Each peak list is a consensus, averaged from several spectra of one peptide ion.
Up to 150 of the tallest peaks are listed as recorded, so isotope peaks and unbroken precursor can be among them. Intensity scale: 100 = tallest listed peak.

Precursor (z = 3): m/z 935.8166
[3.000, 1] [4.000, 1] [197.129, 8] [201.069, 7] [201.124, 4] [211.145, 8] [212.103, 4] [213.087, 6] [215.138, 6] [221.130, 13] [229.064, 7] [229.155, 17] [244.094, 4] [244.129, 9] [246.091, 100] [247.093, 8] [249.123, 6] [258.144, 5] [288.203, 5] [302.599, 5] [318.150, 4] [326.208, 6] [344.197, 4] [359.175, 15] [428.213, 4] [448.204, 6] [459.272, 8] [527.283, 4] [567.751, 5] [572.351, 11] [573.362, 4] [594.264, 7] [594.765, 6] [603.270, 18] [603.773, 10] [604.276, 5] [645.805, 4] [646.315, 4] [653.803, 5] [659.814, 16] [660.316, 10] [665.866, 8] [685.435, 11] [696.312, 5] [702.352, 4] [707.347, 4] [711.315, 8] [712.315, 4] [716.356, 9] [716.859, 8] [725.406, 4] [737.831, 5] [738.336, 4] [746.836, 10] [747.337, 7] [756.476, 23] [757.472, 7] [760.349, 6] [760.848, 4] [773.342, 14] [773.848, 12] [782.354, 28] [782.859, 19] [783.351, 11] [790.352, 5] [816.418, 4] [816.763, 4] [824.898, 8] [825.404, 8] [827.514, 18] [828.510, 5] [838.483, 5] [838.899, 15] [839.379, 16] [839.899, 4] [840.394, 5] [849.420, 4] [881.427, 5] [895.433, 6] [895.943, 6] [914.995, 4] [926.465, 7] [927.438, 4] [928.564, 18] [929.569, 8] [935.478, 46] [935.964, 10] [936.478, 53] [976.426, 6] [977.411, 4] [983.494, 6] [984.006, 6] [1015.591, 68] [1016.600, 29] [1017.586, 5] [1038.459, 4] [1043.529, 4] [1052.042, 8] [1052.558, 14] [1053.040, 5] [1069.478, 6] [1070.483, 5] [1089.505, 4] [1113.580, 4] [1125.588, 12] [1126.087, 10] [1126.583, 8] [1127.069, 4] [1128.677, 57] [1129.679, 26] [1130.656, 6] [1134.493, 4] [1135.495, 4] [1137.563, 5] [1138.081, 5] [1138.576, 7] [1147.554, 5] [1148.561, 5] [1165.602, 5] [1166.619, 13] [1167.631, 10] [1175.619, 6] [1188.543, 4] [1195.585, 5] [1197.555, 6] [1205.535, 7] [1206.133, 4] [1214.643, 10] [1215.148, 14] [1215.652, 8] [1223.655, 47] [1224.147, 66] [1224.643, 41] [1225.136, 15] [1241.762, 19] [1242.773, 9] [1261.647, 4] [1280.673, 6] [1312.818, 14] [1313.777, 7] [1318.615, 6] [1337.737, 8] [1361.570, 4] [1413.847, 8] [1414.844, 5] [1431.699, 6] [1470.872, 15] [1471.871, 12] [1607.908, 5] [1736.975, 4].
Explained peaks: {"288.203": "y2", "459.272": "y4", "572.351": "y5", "685.435": "y6", "756.476": "y7", "827.514": "y8", "928.564": "y9", "1015.591": "y10", "1128.677": "y11", "1241.762": "y12", "1312.818": "y13", "1413.847": "y14", "1470.872": "y15", "1607.908": "y16", "1736.975": "y17", "1052.558": "y20++", "1175.619": "y22++", "816.418": "y23+++", "1280.673": "y24++", "246.091": "b2", "359.175": "b3", "702.352": "b6", "1069.478": "b9", "839.379": "b15++", "1043.529": "y20-H2O++", "1166.619": "y22-H2O++", "229.064": "b2-NH3", "1165.602": "b22-NH3++", "197.129": "int(PV)", "201.124": "int(IS)", "211.145": "int(IP)", "244.129": "int(TAA)", "344.197": "int(PVF)", "711.315": "int(PVFHDD)", "247.093": "b2 iso1", "573.362": "y5 iso1", "712.315": "int(PVFHDD) iso1", "757.472": "y7 iso1", "816.763": "y23+++ iso1", "828.510": "y8 iso1", "929.569": "y9 iso1", "1016.600": "y10 iso1", "1017.586": "y10 iso2", "1070.483": "b9 iso1", "1129.679": "y11 iso1", "1242.773": "y12 iso1", "1414.844": "y14 iso1", "1471.871": "y15 iso1"}
Proposed sequence: MNIPVFHDDQ(deam)HGTAIISTAAILNGLR
Certainty: 99%
PTMs: deamidation on Q10
Calculated monoisotopic mass: 2804.4279 Da
Backbone bonds with an ion: 19 of 25
From protein: NADP-dependent malic enzyme (maeB, P76558)
Residues whose order the peaks leave open: M1-N2, V5-F6, H7-D9, N23-G24, L25-R26

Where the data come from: Species of origin: Escherichia coli. The experiment used HCD for fragmentation.